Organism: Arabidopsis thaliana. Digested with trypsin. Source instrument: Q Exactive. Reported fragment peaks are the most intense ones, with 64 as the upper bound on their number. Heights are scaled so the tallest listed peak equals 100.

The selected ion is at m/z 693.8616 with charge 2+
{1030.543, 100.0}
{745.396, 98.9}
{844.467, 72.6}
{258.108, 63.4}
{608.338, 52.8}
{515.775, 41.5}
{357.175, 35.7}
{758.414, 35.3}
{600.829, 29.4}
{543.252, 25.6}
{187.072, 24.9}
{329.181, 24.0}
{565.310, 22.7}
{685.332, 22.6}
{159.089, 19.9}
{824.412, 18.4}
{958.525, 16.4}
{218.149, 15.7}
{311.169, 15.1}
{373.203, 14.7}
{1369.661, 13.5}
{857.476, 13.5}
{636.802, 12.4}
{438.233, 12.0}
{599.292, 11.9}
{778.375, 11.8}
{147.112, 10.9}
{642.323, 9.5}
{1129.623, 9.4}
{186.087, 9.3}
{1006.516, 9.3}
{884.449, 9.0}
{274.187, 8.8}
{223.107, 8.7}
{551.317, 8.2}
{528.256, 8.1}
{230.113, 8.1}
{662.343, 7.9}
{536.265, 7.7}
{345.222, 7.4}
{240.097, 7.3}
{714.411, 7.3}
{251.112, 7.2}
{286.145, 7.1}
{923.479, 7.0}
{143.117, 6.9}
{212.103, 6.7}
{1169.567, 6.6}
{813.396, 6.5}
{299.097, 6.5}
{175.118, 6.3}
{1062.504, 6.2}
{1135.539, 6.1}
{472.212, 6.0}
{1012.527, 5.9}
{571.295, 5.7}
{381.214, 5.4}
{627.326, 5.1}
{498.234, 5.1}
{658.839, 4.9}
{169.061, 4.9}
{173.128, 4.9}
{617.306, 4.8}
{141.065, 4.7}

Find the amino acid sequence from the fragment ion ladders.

The precursor is at m/z 693.8616, its charge is 2+, and its neutral mass is 1385.709 Da.

y series (read from the C-terminus; start 19.018, water plus a proton):
y1 147.112: +128.094 = K
y2 218.149: +71.037 = A
y3 381.214: +163.065 = Y
y4 438.233: +57.019 = G
y5 551.317: +113.084 = L/I
y6 608.338: +57.021 = G
y7 745.396: +137.058 = H
y8 844.467: +99.071 = V
y9 1030.543: +186.076 = W
From the last y ion to the whole peptide (MH+): 356.17 = an unresolved gap

b series, read from the N-terminus, starting from a proton (1.007):
b(n) 187.072: +186.065 = a gap that could be W, or A + D, or E + G
b(n) 258.108: +71.036 = A
b(n) 357.175: +99.067 = V
b(n) 543.252: +186.077 = W
b(n) 642.323: +99.071 = V
b(n) 1006.516: +364.193 = an unresolved gap
b(n) 1169.567: +163.051 = Y
Remainder from the last b ion to MH+ minus water: 199.14 = a gap that could be A + K

That gives [186.065]AVWVHGLGYAK; these steps do not settle the rest. L = Leu or Ile.

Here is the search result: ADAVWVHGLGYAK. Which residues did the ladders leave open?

AD weighs 186.064, for the gap of 186.065.
Calculated mass 1385.709 Da; observed 1385.709 Da.

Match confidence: 99%
Peak annotations:
m/z 1030.543: y9
m/z 745.396: y7
m/z 844.467: y8
m/z 258.108: b3
m/z 608.338: y6
m/z 515.775: y9++
m/z 357.175: b4
m/z 600.829: y11++
m/z 543.252: b5
m/z 187.072: b2
m/z 329.181: a4
m/z 565.310: y10++
m/z 159.089: Imm-W
m/z 218.149: y2
m/z 373.203: y7++
m/z 438.233: y4
m/z 147.112: y1
m/z 642.323: b6
m/z 1006.516: b10
m/z 551.317: y5
m/z 230.113: a3
m/z 240.097: b3-H2O
m/z 1169.567: b11
m/z 381.214: y3
m/z 169.061: b2-H2O